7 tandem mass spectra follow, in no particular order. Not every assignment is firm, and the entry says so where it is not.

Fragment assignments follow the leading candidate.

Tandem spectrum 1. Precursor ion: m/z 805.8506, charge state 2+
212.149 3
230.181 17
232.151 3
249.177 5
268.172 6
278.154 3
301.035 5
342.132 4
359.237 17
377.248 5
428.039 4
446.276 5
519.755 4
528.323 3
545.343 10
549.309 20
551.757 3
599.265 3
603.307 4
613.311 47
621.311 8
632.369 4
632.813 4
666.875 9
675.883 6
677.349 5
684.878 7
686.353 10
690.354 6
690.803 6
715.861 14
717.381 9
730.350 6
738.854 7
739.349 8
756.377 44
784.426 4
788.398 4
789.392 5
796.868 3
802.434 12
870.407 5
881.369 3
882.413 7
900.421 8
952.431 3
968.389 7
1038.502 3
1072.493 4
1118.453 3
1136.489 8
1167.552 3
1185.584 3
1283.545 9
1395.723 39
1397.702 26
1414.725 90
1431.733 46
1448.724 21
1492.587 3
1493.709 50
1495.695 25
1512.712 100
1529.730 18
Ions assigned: 230.181 (b2); 268.172 (y2); 359.237 (b3-H2O); 377.248 (b3); 446.276 (b4-H3PO4); 545.343 (b5-H3PO4); 549.309 (y5-CH4SO); 613.311 (y5); 632.369 (b6-H3PO4); 690.803 (y12-H3PO4 2+); 730.350 (b6); 870.407 (y8-H3PO4); 900.421 (b8-H3PO4); 968.389 (y8); 1136.489 (y10-H3PO4); 1283.545 (y11-H3PO4)
Peptide candidates:
  K[Label:2H(4)]PFS[Phospho]VSST[Phospho]PTM[Oxidation]SR[Label:13C(6)] | 0.65
  K[Label:2H(4)]PFS[Phospho]VSS[Phospho]TPTM[Oxidation]SR[Label:13C(6)] | 0.30

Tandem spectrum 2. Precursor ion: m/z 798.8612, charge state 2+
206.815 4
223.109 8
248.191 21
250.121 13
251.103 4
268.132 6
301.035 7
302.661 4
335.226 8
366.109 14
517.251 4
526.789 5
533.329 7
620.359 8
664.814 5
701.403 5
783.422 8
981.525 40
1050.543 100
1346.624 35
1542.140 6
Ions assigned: 223.109 (a2); 248.191 (y2); 251.103 (b2); 335.226 (y3); 366.109 (int. PTS[Phospho]); 533.329 (y5); 620.359 (y6); 664.814 (y12-H2O 2+); 783.422 (y7); 981.525 (y9); 1050.543 (y10-H3PO4); 1346.624 (y12)
Peptide candidates:
  YSPTS[Phospho]PTYSPTSPK[Label:2H(4)] | 0.90
  YSPT[Phospho]SPTYSPTSPK[Label:2H(4)] | 0.05

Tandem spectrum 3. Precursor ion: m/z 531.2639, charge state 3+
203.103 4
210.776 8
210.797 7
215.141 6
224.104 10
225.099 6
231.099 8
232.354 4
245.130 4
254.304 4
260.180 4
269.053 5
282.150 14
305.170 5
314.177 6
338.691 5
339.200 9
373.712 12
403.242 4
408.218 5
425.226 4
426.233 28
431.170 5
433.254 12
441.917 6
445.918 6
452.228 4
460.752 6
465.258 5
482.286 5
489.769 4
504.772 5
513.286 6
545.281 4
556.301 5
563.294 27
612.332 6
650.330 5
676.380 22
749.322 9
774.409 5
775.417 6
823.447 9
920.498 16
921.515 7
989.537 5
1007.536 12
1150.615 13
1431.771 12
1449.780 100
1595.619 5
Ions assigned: 269.053 (b2); 282.150 (y5 2+); 338.691 (y6 2+); 339.200 (y3); 408.218 (y4-H2O); 426.233 (y4); 441.917 (y12 3+); 460.752 (y8 2+); 545.281 (y5-H2O); 563.294 (y5); 676.380 (y6); 823.447 (y7); 920.498 (y8); 989.537 (y9-H2O); 1007.536 (y9)
Peptide candidates:
  TS[Phospho]PSK[Label:2H(4)]SPFLHSGMK[Label:2H(4)] | 0.80
  T[Phospho]SPSK[Label:2H(4)]SPFLHSGMK[Label:2H(4)] | 0.10
  TSPS[Phospho]K[Label:2H(4)]SPFLHSGMK[Label:2H(4)] | 0.05

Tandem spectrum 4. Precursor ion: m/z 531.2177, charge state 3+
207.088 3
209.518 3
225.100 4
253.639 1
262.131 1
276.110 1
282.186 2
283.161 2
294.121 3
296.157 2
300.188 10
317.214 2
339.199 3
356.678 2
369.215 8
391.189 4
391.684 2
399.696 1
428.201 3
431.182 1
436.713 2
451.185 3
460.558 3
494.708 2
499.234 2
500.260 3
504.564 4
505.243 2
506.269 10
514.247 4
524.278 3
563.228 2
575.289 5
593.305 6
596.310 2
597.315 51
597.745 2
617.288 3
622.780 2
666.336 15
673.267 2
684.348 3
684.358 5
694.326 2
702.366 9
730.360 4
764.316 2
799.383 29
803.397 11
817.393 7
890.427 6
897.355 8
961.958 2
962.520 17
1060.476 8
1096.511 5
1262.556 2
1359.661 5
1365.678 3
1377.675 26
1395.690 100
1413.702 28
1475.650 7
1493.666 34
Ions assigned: 253.639 (b4-H3PO4 2+); 282.186 (y2); 283.161 (b2-NH3); 300.188 (b2); 369.215 (y3); 451.185 (y7 2+); 494.708 (y8 2+); 500.260 (y4); 506.269 (b4-H3PO4); 514.247 (y9-H3PO4 2+); 563.228 (y9 2+); 593.305 (b5-H3PO4); 597.315 (y5); 597.745 (y10-H3PO4 2+); 666.336 (y6-H3PO4); 673.267 (b5-H2O); 730.360 (b6-H3PO4); 764.316 (y6); 803.397 (y7-H3PO4); 890.427 (y8-H3PO4); 897.355 (b7-H3PO4)
Peptide candidates:
  R[Label:13C(6)]HS[Phospho]HSHS[Phospho]PMSTR[Label:13C(6)] | 0.99

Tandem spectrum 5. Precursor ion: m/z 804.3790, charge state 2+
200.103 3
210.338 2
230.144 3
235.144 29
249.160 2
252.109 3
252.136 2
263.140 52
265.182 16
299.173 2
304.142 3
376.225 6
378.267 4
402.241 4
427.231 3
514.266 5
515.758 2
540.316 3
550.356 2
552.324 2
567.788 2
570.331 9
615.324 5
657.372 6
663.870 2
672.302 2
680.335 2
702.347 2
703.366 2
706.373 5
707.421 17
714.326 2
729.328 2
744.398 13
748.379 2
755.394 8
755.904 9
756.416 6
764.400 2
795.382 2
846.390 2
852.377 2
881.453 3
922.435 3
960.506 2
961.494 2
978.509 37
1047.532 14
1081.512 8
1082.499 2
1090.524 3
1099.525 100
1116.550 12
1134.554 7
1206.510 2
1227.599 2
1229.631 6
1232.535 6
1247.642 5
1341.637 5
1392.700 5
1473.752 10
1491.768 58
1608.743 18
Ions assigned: 235.144 (a2); 252.109 (int. HN); 263.140 (b2); 265.182 (y2); 376.225 (b3); 402.241 (y3); 567.788 (y11-H3PO4 2+); 570.331 (y5); 657.372 (y6); 672.302 (b12 2+); 680.335 (b13-H3PO4 2+); 729.328 (b13 2+); 744.398 (y7); 755.394 (p-H3PO4 2+); 795.382 (p-H2O 2+); 881.453 (y8); 960.506 (y9-H2O); 961.494 (y9-NH3); 978.509 (y9); 1047.532 (y10-H3PO4); 1134.554 (y11-H3PO4); 1206.510 (b11); 1232.535 (y11); 1247.642 (y12-H3PO4)
Peptide candidates:
  VYISS[Phospho]PHSSPAHNK[Label:2H(4)] | 0.95

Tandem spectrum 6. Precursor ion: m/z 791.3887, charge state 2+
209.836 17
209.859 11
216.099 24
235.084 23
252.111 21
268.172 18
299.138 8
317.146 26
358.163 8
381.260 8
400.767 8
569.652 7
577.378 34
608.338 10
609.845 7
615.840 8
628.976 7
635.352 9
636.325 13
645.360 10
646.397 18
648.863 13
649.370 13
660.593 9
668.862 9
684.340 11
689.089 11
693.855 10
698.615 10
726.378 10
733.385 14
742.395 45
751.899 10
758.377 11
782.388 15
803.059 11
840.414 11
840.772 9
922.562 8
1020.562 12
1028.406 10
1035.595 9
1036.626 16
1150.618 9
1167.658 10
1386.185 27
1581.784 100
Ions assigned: 216.099 (b2); 268.172 (y2); 299.138 (b3-H2O); 317.146 (b3); 381.260 (y3); 577.378 (y5); 646.397 (y6-H3PO4); 782.388 (p-H2O 2+); 1020.562 (y9); 1036.626 (y10-H3PO4); 1167.658 (y11-H3PO4); 1581.784 (p)
Peptide candidates:
  TNTMNGSK[Label:2H(4)]S[Phospho]PVISR[Label:13C(6)] | 0.98

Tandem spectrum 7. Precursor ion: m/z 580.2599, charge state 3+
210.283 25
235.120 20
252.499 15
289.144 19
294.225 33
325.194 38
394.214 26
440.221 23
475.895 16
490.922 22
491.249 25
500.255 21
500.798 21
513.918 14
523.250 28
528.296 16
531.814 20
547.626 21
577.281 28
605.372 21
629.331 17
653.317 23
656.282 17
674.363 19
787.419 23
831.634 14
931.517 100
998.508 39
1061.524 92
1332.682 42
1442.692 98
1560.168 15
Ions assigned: 289.144 (y5 2+); 325.194 (y3); 394.214 (y7 2+); 440.221 (y4); 577.281 (y5); 653.317 (y12-H3PO4 2+); 787.419 (y7); 998.508 (y9-H3PO4); 1442.692 (y13-H3PO4)
Peptide candidates:
  TPHYGSQT[Phospho]PLHDGSR[Label:13C(6)] | 0.50
  TPHYGS[Phospho]QTPLHDGSR[Label:13C(6)] | 0.20
  T[Phospho]PHYGSQTPLHDGSR[Label:13C(6)] | 0.10

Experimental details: Organism: Homo sapiens. The study asks why CD22BBz CAR T-cells respond poorly to antigen-low leukemia, using SILAC phosphoproteomics. CD22BBz CAR Jurkat cells were co-incubated for 15 minutes with NALM6 cells expressing wild-type or low CD22. Heavy and light CAR-Jurkat cells were mixed per replicate, with label-flip in two of four replicates. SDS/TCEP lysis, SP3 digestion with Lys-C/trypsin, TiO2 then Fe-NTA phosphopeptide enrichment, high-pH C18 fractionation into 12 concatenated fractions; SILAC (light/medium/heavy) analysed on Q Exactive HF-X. Proteins were subjected to digestion with trypsin. Source instrument: Q Exactive HF-X. Peaks come from MaxQuant's processed lists, in which most multiply charged fragments are given as 1+.